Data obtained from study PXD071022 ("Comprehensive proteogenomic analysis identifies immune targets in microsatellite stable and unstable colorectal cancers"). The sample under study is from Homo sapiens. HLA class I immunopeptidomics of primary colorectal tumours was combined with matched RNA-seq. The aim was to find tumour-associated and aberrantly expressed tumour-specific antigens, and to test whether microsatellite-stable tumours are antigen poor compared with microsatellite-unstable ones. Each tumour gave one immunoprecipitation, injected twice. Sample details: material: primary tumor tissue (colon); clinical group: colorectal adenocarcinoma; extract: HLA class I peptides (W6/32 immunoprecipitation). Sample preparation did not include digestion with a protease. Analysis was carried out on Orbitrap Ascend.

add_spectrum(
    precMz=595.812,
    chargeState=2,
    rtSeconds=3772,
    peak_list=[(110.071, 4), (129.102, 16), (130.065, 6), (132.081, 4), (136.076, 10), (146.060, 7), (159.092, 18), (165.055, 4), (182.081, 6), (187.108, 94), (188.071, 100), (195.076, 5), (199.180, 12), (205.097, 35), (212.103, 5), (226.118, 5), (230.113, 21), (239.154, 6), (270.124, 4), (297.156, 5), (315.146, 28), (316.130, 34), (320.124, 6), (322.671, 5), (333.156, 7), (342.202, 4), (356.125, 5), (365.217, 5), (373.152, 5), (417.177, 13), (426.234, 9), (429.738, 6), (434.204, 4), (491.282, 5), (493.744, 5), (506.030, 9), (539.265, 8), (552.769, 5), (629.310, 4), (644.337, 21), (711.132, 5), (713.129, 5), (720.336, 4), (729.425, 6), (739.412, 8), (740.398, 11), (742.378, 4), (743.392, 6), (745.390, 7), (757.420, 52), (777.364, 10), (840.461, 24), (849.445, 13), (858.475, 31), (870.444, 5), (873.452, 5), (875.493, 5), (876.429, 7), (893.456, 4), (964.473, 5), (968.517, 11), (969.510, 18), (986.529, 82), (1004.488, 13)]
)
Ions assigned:
205.097,y1 +W
333.156,y2 +Q
434.204,y3 +T
876.429,y7
644.337,b6
322.671,b6++
757.420,b7 +I
858.475,b8 +T
429.738,b8++
986.529,b9 +Q
315.146,y2-H2O
316.130,y2-NH3
417.177,y3-NH3
426.234,b4-NH3
739.412,b7-H2O
740.398,b7-NH3
840.461,b8-H2O
968.517,b9-H2O
969.510,b9-NH3
729.425,a7
187.108,internal SV
212.103,internal TQ-H2O
230.113,internal TQ
159.092,immonium W
Suggested sequence: KSVQNSITQW - 99%
Calculated monoisotopic mass: 1189.6091 Da
Bond coverage: 5 of 9
Protein: Ubiquitin-conjugating enzyme E2 W (UBE2W, Q96B02)
Position in protein: 28-37
Taxon: Homo sapiens
Precursor neutral mass: 1189.609 Da